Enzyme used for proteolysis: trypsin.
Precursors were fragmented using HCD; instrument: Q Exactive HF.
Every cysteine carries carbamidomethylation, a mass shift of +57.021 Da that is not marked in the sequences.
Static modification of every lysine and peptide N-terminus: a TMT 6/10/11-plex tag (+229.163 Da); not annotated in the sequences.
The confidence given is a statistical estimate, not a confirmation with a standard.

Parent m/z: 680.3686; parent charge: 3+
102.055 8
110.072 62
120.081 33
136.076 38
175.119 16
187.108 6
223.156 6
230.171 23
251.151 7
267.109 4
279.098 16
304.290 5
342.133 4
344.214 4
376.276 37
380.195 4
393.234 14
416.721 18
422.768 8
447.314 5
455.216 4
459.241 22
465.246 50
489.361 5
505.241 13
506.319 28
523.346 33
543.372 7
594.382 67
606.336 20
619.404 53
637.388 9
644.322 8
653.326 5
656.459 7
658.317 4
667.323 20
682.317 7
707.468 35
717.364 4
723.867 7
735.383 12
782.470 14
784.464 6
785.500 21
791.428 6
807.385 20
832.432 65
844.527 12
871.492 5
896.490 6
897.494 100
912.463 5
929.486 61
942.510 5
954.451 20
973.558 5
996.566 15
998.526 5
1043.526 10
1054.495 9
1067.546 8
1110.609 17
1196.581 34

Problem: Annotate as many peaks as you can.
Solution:
ion	m/z
imm. E	102.055
imm. F	120.081
imm. Y	136.076
y(1)	175.119
tag ion	230.171
int(YD)	279.098
b(1)	393.234
y(7)++	416.721
y(8)++	465.246
b(2)	506.319
y(5)	606.336
b(3)	619.404
int(PEGFNL)	658.317
y(6)-H2O	717.364
y(6)	735.383
b(4)	782.470
y(7)	832.432
b(5)	897.494
y(8)-NH3	912.463
y(8)	929.486
b(6)	996.566
y(9)	1043.526
b(7)	1110.609

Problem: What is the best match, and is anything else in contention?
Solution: YLLYDVNPPEGFNLR (prob. 99%)